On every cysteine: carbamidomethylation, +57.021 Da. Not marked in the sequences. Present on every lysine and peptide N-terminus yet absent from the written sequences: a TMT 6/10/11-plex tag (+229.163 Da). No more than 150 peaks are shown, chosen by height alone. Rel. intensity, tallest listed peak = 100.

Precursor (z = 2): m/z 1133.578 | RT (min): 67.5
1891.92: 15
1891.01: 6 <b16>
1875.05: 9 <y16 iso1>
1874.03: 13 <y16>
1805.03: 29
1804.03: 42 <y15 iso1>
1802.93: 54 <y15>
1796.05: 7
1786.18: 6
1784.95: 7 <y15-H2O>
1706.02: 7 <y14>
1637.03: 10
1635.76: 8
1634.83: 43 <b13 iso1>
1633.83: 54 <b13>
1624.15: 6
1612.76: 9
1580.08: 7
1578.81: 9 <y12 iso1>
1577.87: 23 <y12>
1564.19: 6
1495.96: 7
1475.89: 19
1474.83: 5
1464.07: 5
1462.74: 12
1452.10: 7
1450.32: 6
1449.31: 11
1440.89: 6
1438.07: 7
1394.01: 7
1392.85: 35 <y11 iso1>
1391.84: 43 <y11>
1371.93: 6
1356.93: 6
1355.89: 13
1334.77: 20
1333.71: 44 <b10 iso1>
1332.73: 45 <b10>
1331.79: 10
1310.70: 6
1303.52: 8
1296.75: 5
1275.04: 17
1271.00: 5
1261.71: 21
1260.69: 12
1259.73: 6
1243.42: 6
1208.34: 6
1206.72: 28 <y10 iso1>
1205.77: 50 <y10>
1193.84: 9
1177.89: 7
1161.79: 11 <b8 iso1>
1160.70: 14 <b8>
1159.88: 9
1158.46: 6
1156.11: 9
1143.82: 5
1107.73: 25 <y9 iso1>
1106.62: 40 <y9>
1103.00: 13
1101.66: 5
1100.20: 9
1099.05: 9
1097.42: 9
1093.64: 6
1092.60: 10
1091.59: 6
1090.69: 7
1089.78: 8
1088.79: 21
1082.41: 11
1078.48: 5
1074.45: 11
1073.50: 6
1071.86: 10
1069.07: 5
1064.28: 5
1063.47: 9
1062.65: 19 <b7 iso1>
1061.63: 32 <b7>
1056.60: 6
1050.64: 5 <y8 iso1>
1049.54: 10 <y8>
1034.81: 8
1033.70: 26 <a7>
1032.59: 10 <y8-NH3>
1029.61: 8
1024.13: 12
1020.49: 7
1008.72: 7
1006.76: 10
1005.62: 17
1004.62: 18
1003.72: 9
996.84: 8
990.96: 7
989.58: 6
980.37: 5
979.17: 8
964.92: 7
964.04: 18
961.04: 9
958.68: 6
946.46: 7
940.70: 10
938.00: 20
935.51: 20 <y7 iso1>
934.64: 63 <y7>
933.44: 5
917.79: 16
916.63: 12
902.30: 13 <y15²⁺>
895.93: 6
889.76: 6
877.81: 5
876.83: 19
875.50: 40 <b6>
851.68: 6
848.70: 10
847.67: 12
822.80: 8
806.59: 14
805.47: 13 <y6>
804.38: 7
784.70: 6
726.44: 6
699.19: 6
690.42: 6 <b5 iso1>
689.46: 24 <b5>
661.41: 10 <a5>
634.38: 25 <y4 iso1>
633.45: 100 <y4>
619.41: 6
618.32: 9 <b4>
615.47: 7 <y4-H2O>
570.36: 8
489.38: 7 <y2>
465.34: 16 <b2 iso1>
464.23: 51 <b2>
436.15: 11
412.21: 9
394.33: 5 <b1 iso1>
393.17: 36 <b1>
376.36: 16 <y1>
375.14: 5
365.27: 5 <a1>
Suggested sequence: YAPGAWWVGDEGDGSLK
Confidence in the match: 0.99
Mods: only the fixed ones
Calculated mass: 2265.1472 Da
Share of listed intensity explained: 55%
Cleavages seen: 14 of 16
Protein: Chlorophyll a-b binding protein, chloroplastic (PCAL00307_LOCUS8124, A0A6S8TCV5)
Residues the ladder does not order: G12-D13, G14-S15

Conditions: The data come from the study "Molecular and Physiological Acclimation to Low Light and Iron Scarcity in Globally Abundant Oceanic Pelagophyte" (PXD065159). Sample: Pelagomonas calceolata. The sample: strain: CCMP1756; material: cells; medium: Aquil synthetic seawater; mixed conditions: iron replete, deplete and resupply at high and low light, day and night, plus pooled reference; fraction: 10. The proteins underwent trypsin digestion. The fragmentation method was CID, and the measurements were made on LTQ Orbitrap Velos. Low-resolution MS/MS; allow 0.5 m/z on fragment masses.